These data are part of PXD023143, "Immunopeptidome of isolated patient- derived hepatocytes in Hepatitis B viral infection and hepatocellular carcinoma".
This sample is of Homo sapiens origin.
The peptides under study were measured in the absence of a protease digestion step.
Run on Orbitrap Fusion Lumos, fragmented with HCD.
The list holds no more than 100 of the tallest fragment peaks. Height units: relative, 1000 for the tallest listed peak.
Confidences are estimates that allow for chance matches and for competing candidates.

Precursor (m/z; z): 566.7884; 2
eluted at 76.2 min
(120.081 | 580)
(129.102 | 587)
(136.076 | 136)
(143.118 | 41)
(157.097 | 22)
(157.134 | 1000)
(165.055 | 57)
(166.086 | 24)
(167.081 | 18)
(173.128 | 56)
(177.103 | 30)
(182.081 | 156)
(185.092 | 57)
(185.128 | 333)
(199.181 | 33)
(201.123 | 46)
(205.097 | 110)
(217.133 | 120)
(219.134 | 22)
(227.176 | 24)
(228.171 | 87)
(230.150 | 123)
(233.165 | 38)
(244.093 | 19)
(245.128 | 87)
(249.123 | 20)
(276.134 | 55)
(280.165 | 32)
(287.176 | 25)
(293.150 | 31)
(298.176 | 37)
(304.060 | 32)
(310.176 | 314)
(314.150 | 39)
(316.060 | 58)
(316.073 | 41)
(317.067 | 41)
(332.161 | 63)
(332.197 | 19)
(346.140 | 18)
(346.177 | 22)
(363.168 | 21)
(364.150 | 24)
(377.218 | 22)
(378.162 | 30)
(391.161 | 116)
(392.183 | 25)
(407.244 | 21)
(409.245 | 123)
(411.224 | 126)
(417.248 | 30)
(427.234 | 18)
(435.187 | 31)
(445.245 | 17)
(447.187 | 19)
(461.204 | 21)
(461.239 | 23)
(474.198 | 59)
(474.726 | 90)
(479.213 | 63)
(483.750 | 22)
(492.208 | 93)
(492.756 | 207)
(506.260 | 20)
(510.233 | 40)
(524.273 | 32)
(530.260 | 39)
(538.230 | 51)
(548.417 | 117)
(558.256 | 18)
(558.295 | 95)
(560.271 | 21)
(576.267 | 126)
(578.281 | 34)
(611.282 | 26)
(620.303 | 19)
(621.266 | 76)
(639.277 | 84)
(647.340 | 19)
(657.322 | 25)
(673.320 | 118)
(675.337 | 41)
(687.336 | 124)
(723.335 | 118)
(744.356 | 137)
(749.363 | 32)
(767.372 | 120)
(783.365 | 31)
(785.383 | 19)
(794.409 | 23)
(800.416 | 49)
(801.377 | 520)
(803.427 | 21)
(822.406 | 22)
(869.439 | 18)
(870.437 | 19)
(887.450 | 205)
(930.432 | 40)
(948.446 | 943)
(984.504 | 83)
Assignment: AIFGADFTKY, very high, 99%
PTMs: none | Theoretical neutral mass: 1131.5601 Da | Intensity explained: 56% | Bonds covered: 8 of 9 | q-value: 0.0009 | Source protein: GTPase IMAP family member 8 (GIMAP8, Q8ND71) | Species: Homo sapiens | Observed mass: 1131.562 Da
Peak labels:
182.081 → y1 +Y
310.176 → y2 +K
411.224 → y3 +T
558.295 → y4 +F
673.320 → y5 +D
744.356 → y6 +A
801.377 → y7 +G
948.446 → y8 +F
474.726 → y8++
185.128 → b2 +AI
332.197 → b3 +F
293.150 → y2-NH3
783.365 → y7-H2O
392.183 → y7-H2O++
930.432 → y8-H2O
157.134 → a2
177.103 → int FG-CO
205.097 → int FG
230.150 → int TK
244.093 → int GAD
249.123 → int FT
276.134 → int FGA
346.140 → int DFT-H2O
364.150 → int DFT
377.218 → int FTK
391.161 → int FGAD
435.187 → int ADFT
120.081 → immonium F
136.076 → immonium Y
Likely interfering peptide: FPSIYDVKY (2+, m/z 566.29): b2 245.128, b3 332.161, y3 409.245, b4 445.245, y4 524.273, y5 687.336, b6 723.335, y6 800.416, b7 822.406, y7 887.450, y8 984.504